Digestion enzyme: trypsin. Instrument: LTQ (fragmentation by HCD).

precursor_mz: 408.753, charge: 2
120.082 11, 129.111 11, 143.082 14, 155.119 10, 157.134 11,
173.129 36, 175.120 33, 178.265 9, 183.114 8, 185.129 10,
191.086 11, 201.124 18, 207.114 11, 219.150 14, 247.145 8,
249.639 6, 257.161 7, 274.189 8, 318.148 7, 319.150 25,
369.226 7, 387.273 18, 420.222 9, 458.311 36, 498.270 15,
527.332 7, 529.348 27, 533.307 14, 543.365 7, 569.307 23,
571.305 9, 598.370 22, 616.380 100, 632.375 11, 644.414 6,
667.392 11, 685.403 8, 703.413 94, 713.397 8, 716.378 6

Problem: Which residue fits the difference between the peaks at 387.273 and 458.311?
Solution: Peak-to-peak difference 71.038; matches alanine (A), residue mass 71.037.

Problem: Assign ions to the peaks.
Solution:
int AA	143.082
int AL-CO	157.134
a2	173.129
y1	175.120
b2-H2O	183.114
int AL	185.129
b2	201.124
y2-NH3	257.161
y2	274.189
y3	387.273
y4	458.311
y5	529.348
y6-H2O	598.370
y6	616.380
y7-H2O	685.403
y7	703.413

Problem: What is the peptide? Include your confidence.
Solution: LSSAALVR (prob. 99%)

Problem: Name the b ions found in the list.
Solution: b2.

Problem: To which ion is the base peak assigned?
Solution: mz=616.380; ion=y6; description=the last 6 residues (SAALVR), charge 1+

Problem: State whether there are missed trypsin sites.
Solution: No missed cleavages.

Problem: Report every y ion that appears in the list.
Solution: y1, y2, y3, y4, y5, y6 and y7.